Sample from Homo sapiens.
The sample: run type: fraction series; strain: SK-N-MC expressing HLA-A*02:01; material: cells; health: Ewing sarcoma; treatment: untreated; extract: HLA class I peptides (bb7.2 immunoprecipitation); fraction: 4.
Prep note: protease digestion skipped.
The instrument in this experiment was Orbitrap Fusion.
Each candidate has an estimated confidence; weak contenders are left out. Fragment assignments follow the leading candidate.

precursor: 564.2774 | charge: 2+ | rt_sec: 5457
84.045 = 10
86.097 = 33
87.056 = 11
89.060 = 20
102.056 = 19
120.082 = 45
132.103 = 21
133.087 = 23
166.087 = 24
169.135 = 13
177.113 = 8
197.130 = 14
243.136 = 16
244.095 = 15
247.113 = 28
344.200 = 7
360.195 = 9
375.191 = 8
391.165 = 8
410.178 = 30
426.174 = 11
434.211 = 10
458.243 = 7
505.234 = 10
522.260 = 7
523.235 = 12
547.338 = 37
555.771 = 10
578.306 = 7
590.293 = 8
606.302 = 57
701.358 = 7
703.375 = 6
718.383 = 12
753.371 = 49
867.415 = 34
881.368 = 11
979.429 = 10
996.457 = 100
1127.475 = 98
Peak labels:
132.103 y1
375.191 y3
522.260 y4
718.383 y6
247.113 b2
410.178 b3
606.302 b5
753.371 b6
867.415 b7
996.457 b8
243.136 y2-H2O
505.234 y4-NH3
701.358 y6-NH3
979.429 b8-NH3
578.306 a5
555.771 prec-NH3++
169.135 PV-CO internal
197.130 PV internal
244.095 NE internal
344.200 PVF internal
360.195 YPV internal
391.165 FNE internal
458.243 PVFN internal
84.045 imm(E-H2O)
86.097 imm(L/I)
87.056 imm(N)
102.056 imm(E)
120.082 imm(F)
First choice: VM[+15.9949]YPVFNEL 99%
Precursor error: +3.0 ppm
Backbone bonds with an ion: 6 of 8